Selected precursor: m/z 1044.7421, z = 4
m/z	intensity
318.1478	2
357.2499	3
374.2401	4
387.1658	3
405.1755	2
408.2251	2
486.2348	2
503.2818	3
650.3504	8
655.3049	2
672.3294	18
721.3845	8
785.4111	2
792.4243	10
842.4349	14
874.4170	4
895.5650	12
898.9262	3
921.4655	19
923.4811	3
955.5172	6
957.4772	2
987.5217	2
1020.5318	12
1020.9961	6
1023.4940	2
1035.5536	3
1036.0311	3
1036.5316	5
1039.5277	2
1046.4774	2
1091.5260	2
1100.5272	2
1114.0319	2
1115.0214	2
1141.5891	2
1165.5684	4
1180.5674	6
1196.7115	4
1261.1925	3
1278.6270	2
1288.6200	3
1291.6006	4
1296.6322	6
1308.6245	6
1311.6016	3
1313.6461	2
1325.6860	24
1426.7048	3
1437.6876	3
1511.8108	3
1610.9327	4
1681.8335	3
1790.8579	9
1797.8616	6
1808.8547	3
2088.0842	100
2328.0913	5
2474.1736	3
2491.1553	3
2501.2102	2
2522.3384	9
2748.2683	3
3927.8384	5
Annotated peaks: 374.24 y(4), 387.17 internal-QEF-H2O, 405.18 internal-QEF, 408.23 internal-FFL, 503.28 y(5), 650.35 y(6), 721.38 y(7), 792.42 y(8), 921.47 y(9), 957.48 b(8)-H2O, 1020.53 y(10), 1180.57 y(11), 1288.62 b(21)^2, 1291.60 y(12)-NH3, 1308.62 y(12), 3927.84 y(33)
Interpretation: FTPPKQEFFLKDDAQHDPFWTYEQC[Carbamidomethyl]VEAAFEIGGK
Confidence: 0.90
Formula: C194H271N45O57S; Calculated monoisotopic mass: 4174.9411 Da; From protein: PurE domain-containing protein (NEMVEDRAFT_v1g142804, A7T273); Location: 119-153; Species: Nematostella vectensis; Measured neutral mass: 4174.939 Da; Order not fixed by the main ion series: F1-T2, P3-T21, Y22-E23, I32-K35

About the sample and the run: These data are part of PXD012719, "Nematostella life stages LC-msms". The sample was prepared from Nematostella vectensis. Digestion enzyme: trypsin. The data come from Q Exactive. Charge deconvolution was applied to those fragments whose charge was readable.